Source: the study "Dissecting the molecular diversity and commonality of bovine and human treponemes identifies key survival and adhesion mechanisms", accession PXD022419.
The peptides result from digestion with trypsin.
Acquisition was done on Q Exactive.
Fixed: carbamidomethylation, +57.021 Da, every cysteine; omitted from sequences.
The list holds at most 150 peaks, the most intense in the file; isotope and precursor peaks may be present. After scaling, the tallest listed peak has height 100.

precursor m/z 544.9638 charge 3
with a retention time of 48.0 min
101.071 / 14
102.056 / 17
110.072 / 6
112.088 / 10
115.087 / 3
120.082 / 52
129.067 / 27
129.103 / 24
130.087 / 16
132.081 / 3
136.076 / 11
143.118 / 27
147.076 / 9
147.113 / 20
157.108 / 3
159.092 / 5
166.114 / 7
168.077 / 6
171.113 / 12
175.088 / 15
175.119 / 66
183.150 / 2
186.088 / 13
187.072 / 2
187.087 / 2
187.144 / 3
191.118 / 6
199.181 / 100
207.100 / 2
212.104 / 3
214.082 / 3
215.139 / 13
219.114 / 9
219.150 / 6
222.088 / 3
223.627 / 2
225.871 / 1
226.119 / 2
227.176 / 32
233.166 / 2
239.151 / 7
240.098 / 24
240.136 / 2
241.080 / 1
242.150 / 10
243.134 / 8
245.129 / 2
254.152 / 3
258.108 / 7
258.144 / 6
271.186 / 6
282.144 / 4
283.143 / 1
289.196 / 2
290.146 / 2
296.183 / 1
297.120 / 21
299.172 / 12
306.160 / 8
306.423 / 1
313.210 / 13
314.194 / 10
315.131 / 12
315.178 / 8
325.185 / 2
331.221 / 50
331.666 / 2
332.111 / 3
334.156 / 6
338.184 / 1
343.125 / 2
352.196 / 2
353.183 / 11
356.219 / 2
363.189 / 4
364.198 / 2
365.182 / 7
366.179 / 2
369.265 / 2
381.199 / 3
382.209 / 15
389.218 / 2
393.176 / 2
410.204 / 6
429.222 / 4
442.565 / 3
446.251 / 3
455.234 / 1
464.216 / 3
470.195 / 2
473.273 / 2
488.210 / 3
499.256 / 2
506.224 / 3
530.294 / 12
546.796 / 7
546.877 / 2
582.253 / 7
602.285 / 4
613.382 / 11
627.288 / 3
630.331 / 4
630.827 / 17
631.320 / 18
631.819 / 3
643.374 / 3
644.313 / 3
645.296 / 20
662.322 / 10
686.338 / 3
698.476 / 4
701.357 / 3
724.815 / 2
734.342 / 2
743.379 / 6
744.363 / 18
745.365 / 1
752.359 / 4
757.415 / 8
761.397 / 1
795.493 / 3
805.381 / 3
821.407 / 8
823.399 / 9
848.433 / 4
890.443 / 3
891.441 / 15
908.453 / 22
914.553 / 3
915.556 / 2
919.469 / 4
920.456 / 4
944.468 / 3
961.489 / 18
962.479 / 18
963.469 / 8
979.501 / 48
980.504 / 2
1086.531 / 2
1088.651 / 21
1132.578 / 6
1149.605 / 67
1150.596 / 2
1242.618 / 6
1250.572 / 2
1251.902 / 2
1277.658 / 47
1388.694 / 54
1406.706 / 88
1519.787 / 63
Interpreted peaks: [(175.12, "y1"), (331.22, "y2"), (166.11, "y2++"), (446.25, "y3"), (223.63, "y3++"), (662.32, "y5"), (331.67, "y5++"), (761.40, "y6"), (381.20, "y6++"), (908.45, "y7"), (979.50, "y8"), (546.80, "y9++"), (1149.61, "y10"), (1277.66, "y11"), (1406.71, "y12"), (1519.79, "y13"), (227.18, "b2"), (356.22, "b3"), (157.11, "y1-H2O"), (313.21, "y2-H2O"), (314.19, "y2-NH3"), (429.22, "y3-NH3"), (644.31, "y5-H2O"), (645.30, "y5-NH3"), (743.38, "y6-H2O"), (744.36, "y6-NH3"), (890.44, "y7-H2O"), (891.44, "y7-NH3"), (961.49, "y8-H2O"), (962.48, "y8-NH3"), (1132.58, "y10-NH3"), (630.33, "y11-H2O++"), (630.83, "y11-NH3++"), (1388.69, "y12-H2O"), (199.18, "a2"), (143.12, "internal GI-CO"), (171.11, "internal GI"), (186.09, "internal QG"), (191.12, "internal AF-CO"), (215.14, "internal LE-CO"), (219.11, "internal AF"), (240.10, "internal EQ-H2O"), (242.15, "internal GIA"), (243.13, "internal LE"), (258.11, "internal EQ"), (297.12, "internal EQG-H2O"), (299.17, "internal QGI"), (315.13, "internal EQG"), (332.11, "internal SED"), (389.22, "internal GIAF"), (488.21, "internal SEDR"), (101.07, "immonium Q"), (102.06, "immonium E"), (112.09, "immonium R-NH3"), (120.08, "immonium F"), (745.37, "y6-NH3 M+1"), (980.50, "y8 M+1")]
Matches: {"ILEQGIAFVSEDRR": "firm"}
Modifications: none; Mass error: +3.9 ppm; Share of listed intensity explained: 70%; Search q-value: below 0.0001; Protein: ABC transporter, ATP-binding protein (FUT82_04210, A0A0B7GYK8); Neutral mass: 1631.870 Da; Residues whose order the peaks leave open: S10-E11